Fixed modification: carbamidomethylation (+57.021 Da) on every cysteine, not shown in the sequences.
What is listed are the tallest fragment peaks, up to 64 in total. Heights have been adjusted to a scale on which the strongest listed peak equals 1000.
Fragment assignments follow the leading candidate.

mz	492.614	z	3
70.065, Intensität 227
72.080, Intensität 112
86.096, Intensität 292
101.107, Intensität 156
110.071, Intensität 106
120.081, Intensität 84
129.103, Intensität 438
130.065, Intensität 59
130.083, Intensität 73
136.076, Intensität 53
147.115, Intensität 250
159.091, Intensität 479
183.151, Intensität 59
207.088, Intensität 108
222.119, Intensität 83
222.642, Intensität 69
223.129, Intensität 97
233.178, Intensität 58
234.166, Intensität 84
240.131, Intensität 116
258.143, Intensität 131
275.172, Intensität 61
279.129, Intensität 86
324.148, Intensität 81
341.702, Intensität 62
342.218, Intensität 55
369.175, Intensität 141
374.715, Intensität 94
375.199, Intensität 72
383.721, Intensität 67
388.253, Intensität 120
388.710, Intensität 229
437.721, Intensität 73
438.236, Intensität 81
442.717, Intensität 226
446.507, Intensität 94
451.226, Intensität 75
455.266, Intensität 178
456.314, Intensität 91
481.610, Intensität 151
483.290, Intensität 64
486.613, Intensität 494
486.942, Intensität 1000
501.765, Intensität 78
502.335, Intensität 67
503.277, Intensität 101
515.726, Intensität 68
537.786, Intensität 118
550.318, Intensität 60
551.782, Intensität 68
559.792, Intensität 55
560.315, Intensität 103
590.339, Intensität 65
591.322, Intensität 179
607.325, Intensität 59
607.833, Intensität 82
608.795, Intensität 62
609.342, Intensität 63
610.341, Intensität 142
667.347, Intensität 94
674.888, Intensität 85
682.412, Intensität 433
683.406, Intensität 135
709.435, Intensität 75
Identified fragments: 70.065: P immonium | 72.080: V immonium | 86.096: L/I immonium | 101.107: K immonium | 110.071: H immonium | 120.081: b2-H2O(2+) | 129.103: y1-H2O | 147.115: y1 | 159.091: W immonium | 240.131: b2-NH3 | 388.710: b6-H2O(2+) | 456.314: y4 | 486.613: parent-H2O(3+) | 486.942: parent-NH3(3+) | 501.765: b8-H2O(2+) | 503.277: y8(2+) | 590.339: b5-H2O | 591.322: b5-NH3 | 607.325: b10-NH3(2+) | 610.341: y10(2+) | 682.412: y6
Proposed peptide: QKITHWPEPIVK
Assignment confidence: 90%
Other possibilities: -
Mods: none
Calculated monoisotopic mass: 1474.8296 Da
Share of listed intensity explained: 58%
Bond coverage: 5 of 11
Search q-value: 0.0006
Protein: Phosphatidylethanolamine binding protein 4 (PEBP4, A0A9L0T910)
Protein positions: 178-189
Species: Equus caballus
Measured neutral mass: 1474.820 Da

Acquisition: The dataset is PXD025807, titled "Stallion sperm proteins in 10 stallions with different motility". Sampled organism(s): Equus caballus. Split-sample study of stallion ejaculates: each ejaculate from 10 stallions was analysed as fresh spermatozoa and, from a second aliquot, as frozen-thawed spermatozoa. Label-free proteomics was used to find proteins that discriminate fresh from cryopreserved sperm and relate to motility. Sample details: material: spermatozoa; method: reversed-phase UHPLC, positive ESI, Q-TOF, auto MS/MS, label-free. The digestion used trypsin. MS/MS fragmentation: CID.